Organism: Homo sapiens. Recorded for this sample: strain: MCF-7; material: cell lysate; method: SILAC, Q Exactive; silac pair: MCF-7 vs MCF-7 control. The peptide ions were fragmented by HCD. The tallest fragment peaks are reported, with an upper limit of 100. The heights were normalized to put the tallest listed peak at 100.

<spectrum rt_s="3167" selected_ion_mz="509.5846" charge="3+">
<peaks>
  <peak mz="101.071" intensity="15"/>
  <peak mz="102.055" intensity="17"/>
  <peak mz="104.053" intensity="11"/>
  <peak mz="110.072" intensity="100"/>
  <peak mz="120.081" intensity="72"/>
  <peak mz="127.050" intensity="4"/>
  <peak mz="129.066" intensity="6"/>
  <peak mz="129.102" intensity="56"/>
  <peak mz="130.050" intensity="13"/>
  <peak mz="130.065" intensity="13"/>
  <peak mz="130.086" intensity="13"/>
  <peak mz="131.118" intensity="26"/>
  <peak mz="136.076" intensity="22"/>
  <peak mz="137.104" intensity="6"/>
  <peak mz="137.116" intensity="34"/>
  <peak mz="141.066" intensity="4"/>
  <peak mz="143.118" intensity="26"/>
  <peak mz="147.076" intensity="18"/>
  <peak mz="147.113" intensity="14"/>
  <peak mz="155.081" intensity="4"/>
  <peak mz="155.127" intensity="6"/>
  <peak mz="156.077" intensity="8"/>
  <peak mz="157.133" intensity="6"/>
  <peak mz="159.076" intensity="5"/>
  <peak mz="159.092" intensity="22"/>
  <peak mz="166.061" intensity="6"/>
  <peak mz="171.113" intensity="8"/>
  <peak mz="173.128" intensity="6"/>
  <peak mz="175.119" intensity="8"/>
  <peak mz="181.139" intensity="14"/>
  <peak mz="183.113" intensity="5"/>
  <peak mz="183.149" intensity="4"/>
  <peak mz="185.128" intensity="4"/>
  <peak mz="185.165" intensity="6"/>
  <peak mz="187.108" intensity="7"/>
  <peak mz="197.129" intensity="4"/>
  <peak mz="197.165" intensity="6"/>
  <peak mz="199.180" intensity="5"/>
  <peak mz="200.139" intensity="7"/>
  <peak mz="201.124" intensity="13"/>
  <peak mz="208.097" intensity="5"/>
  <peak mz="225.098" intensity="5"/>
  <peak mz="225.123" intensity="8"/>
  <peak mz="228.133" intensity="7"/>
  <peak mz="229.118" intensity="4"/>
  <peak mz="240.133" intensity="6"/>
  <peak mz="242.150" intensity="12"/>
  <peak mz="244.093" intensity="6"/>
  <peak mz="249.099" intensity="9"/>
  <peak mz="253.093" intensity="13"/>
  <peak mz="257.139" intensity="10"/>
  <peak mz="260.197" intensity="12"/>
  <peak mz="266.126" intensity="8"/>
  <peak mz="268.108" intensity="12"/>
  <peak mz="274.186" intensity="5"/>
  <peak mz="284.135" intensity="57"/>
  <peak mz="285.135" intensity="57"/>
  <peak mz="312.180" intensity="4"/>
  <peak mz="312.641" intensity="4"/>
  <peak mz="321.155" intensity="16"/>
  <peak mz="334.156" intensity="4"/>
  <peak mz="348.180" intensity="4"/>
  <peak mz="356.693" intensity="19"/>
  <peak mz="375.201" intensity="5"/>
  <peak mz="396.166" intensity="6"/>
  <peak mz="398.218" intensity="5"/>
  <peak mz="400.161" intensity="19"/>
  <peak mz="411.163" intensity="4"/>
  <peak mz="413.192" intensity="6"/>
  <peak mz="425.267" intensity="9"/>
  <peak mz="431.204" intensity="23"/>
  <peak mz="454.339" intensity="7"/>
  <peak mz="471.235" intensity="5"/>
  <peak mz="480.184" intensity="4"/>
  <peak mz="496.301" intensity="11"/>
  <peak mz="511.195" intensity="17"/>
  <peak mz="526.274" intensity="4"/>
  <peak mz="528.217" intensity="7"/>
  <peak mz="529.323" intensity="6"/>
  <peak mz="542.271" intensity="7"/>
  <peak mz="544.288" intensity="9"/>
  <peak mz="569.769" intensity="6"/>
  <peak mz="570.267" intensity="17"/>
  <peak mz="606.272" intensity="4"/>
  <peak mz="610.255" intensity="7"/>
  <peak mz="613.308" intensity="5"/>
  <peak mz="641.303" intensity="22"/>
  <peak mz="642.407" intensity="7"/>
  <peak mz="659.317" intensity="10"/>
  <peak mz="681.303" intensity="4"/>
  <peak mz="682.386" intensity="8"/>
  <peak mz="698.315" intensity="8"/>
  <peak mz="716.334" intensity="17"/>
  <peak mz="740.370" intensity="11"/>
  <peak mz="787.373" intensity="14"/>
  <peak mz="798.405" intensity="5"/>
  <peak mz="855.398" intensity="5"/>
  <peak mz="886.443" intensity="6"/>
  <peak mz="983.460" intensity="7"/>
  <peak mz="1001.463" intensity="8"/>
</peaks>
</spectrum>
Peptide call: LQFHDVAGDIFHQ - 99%
Modifications: none | Elemental formula: C70H99N19O20 | Calculated monoisotopic mass: 1525.7314 Da | Precursor error: +0.4 ppm | Protein's organism: Homo sapiens | Neutral mass: 1525.732 Da | Stretches of unproven order: L1-Q2
Labelled peaks: 101.071 [imm Q], 110.072 [imm H], 120.081 [imm F], 129.066 [y1-18], 130.050 [y1-17], 147.076 [y1], 225.123 [b2-17], 228.133 [VAG internal], 242.150 [b2], 244.093 [AGD internal], 266.126 [y2-18], 284.135 [y2], 312.641 [b5-17^2+], 321.155 [b5^2+], 398.218 [IFH internal], 400.161 [FHD internal], 413.192 [y3-18], 431.204 [y3], 526.274 [b4], 528.217 [QFHD internal], 544.288 [y4], 569.769 [y10^2+], 613.308 [b11-18^2+], 641.303 [b5], 659.317 [y5], 716.334 [y6], 740.370 [b6], 787.373 [y7], 886.443 [y8], 983.460 [b9], 1001.463 [y9]